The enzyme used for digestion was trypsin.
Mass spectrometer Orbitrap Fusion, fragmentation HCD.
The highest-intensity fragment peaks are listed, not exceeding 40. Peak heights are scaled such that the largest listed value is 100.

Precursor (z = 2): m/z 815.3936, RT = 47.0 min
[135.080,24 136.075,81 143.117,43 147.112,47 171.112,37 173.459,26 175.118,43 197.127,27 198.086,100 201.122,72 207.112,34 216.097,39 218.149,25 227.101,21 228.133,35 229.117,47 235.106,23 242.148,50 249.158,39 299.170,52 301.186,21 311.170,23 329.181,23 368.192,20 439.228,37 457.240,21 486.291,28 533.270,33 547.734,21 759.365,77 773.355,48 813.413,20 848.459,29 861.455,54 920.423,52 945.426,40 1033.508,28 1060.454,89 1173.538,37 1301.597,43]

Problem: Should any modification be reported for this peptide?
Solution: Yes. Mods: deamidation on N8.

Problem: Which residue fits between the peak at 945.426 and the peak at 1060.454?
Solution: The two peaks differ by 115.028; this matches asparagine (N) with deamidation, residue mass 115.027.

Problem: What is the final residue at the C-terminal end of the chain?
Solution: K = lysine.

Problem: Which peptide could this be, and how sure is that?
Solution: GSALGALN[+0.9840]GEPEWEAK (confidence 99%)

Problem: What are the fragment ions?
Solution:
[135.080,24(unassigned) 136.075,81(unassigned) 143.117,43(internal LG-CO) 147.112,47(y1) 171.112,37(internal LG) 173.459,26(unassigned) 175.118,43(unassigned) 197.127,27(unassigned) 198.086,100(b3-H2O) 201.122,72(y2-NH3) 207.112,34(unassigned) 216.097,39(b3) 218.149,25(y2) 227.101,21(internal EP) 228.133,35(unassigned) 229.117,47(internal LN[+0.9840]) 235.106,23(unassigned) 242.148,50(internal ALG) 249.158,39(unassigned) 299.170,52(unassigned) 301.186,21(a4) 311.170,23(b4-H2O) 329.181,23(b4) 368.192,20(b5-H2O) 439.228,37(b6-H2O) 457.240,21(b6) 486.291,28(unassigned) 533.270,33(y4) 547.734,21(unassigned) 759.365,77(y6) 773.355,48(unassigned) 813.413,20(unassigned) 848.459,29(unassigned) 861.455,54(unassigned) 920.423,52(unassigned) 945.426,40(y8) 1033.508,28(unassigned) 1060.454,89(y9) 1173.538,37(y10) 1301.597,43(y12)]

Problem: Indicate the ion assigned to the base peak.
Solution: m/z 198.086 is labelled b3-H2O, which refers to the first 3 residues (GSA), charge 1+ after loss of water.